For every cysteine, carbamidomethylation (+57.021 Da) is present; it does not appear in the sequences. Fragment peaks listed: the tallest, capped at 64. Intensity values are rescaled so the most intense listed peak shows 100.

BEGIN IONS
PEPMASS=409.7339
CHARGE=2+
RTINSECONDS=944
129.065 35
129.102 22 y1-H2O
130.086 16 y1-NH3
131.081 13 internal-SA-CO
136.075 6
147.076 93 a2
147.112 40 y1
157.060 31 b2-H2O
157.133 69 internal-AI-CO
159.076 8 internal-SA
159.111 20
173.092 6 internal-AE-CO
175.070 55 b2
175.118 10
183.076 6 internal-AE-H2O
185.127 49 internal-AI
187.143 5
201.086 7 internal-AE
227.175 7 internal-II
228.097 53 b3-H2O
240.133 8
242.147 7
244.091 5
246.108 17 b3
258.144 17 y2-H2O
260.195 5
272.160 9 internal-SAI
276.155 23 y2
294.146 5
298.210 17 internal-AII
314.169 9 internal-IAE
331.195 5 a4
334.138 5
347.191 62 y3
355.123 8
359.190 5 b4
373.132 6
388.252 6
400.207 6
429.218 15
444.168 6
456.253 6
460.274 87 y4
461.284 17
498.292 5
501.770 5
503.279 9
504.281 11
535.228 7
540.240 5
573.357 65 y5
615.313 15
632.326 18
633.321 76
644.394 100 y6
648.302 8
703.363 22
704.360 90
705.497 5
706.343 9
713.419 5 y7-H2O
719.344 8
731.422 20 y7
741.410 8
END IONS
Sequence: SSAIIAEK 0.99
Calculated mass: 817.4545 Da
Explained intensity: 66%
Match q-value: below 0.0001
From protein: Autophagic-related protein 16.1 (atg-16.1, Q19124)

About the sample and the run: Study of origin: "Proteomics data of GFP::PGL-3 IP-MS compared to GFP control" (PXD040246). Taxonomy: Caenorhabditis elegans. Recorded for this sample: material: embryos; treatment: heat stress (26 °C); extract: GFP-Trap immunoprecipitation. Proteins were digested with trypsin. Recorded with HCD fragmentation (instrument: Orbitrap Exploris 480).